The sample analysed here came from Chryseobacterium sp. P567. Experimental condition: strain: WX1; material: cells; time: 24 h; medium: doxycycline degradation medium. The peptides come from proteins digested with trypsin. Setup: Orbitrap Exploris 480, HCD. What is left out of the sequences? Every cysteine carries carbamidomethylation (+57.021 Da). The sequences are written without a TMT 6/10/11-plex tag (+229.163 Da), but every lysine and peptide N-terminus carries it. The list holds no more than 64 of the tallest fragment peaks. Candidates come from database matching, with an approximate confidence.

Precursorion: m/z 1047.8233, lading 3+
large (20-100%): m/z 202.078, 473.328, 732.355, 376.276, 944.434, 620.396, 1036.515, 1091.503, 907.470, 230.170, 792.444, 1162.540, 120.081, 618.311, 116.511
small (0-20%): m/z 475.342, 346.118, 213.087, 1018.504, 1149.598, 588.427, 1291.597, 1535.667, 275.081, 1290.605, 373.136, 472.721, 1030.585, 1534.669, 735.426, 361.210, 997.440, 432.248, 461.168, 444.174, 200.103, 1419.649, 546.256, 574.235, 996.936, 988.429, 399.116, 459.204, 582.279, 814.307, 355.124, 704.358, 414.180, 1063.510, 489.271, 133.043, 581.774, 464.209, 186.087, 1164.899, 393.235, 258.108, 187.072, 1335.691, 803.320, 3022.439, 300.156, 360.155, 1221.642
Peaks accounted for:
- 376.276: y(1) +K
- 473.328: y(2) +P
- 620.396: y(3) +F
- 735.426: y(4) +D
- 792.444: y(5) +G
- 907.470: y(6) +N(+0.98)
- 1036.515: y(7) +E
- 1149.598: y(8) +I
- 361.210: b(1) +M
- 432.248: b(2) +A
- 489.271: b(3) +G
- 618.311: b(4) +E
- 732.355: b(5) +N
- 944.434: b(7) +PD
- 1091.503: b(8) +F
- 1162.540: b(9) +A
- 1290.605: b(10) +Q
- 1419.649: b(11) +E
- 1534.669: b(12) +D
- 1018.504: y(7)-H2O
- 704.358: a(5)
- 1063.510: a(8)
- 186.087: int. NA
- 187.072: int. GE
- 200.103: int. AQ
- 213.087: int. PD
- 258.108: int. QE
- 275.081: int. CN
- 346.118: int. CNA
- 355.124: int. QED-H2O
- 360.155: int. PDF
- 373.136: int. QED
- 444.174: int. AQED
- 459.204: int. LCNA
- 120.081: imm F
- 133.043: imm C(cam)
- 230.170: tag ion
- 1291.597: b(10) 13C
- 1535.667: b(12) 13C
Rank 1: MAGENPDFAQEDLCNAIEN(+0.98)GDFPK, 99%
Modified residues: deamidation on N19 | Calculated monoisotopic mass: 3140.4473 Da | Share of listed intensity explained: 73% | Bond coverage: 19 of 23 | Neutral mass: 3140.448 Da